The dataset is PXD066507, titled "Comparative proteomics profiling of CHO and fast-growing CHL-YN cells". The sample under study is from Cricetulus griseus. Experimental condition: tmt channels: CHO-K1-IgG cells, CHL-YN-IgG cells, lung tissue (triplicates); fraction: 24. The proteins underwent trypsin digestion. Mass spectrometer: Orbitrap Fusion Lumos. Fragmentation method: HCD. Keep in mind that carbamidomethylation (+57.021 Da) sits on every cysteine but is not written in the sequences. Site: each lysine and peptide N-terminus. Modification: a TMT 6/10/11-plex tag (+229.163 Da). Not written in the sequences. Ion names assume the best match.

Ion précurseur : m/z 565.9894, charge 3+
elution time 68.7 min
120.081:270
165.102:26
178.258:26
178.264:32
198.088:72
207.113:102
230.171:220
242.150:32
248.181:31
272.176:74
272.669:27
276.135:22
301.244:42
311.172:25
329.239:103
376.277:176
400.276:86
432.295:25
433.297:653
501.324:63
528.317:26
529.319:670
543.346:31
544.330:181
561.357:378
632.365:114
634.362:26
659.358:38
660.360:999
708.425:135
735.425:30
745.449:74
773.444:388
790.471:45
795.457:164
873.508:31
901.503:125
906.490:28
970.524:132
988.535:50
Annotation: 376.277 y1 +K | 433.297 y2 +G | 561.357 y3 +Q | 708.425 y4 +F | 795.457 y5 +S | 329.239 b1 +V | 400.276 b2 +A | 529.319 b3 +E | 660.360 b4 +M | 773.444 b5 +L | 901.503 b6 +Q | 988.535 b7 +S | 543.346 y3-H2O | 544.330 y3-NH3 | 272.669 y3-NH3++ | 906.490 y6-NH3 | 970.524 b7-H2O | 301.244 a1 | 501.324 a3 | 632.365 a4 | 745.449 a5 | 873.508 a6 | 242.150 int LQ | 276.135 int FQ | 120.081 imm(F) | 230.171 whole tag
Sequence: VAEMLQSFQGK
Confidence: 0.99
Modifications: only the fixed ones | Chemical formula: C70[13C]8H128N16[15N]2O21S | Precursor error: +1.9 ppm | Matched intensity: 90% | Cleavages seen: 10 of 10 | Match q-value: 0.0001 | From protein: NADH-ubiquinone oxidoreductase 75 kDa subunit, mitochondrial (Ndufs1, G3HDL7) | Position in protein: 326-336 | Species: Cricetulus griseus | Observed mass: 1694.946 Da | Order not shown by the fragments: none